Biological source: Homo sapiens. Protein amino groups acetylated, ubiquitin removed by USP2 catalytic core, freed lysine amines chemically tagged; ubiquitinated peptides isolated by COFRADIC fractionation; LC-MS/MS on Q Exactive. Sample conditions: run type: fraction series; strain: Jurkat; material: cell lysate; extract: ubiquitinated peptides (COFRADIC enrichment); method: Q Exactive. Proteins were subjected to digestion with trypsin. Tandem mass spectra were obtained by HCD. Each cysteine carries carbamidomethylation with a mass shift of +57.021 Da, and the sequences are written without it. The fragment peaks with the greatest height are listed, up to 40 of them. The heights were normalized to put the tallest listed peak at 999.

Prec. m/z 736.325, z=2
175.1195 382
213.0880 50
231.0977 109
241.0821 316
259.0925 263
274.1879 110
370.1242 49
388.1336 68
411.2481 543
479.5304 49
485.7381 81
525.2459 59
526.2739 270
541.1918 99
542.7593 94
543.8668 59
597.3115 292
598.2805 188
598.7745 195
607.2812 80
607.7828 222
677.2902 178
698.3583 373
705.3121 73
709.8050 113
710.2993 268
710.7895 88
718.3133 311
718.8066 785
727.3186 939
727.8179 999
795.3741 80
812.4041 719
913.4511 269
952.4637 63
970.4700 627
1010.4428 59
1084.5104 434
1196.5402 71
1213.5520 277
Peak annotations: {"727.8179": "precursor-NH3 2+", "727.3186": "precursor-H2O 2+", "812.4041": "y7", "970.4700": "y9", "411.2481": "y3", "1084.5104": "y10", "175.1195": "y1", "698.3583": "y6", "241.0821": "b2-H2O", "597.3115": "y5", "1213.5520": "y11", "526.2739": "y4", "913.4511": "y8", "259.0925": "b2", "598.7745": "y11-NH3 2+", "598.2805": "y11-H2O 2+", "274.1879": "y2", "231.0977": "a2", "541.1918": "b5-H2O", "542.7593": "y10 2+", "485.7381": "y9 2+", "607.2812": "y11 2+", "795.3741": "y7-NH3", "1196.5402": "y11-NH3", "388.1336": "b3", "952.4637": "y9-H2O", "370.1242": "b3-H2O"}
Rank 1: EEENGTNTADHVR - 0.99
PTMs: none
From protein: Ral GTPase-activating protein subunit alpha-1 (RALGAPA1, Q6GYQ0)
Protein's organism: Homo sapiens
Observed mass: 1470.635 Da
Residues the ladder does not order: none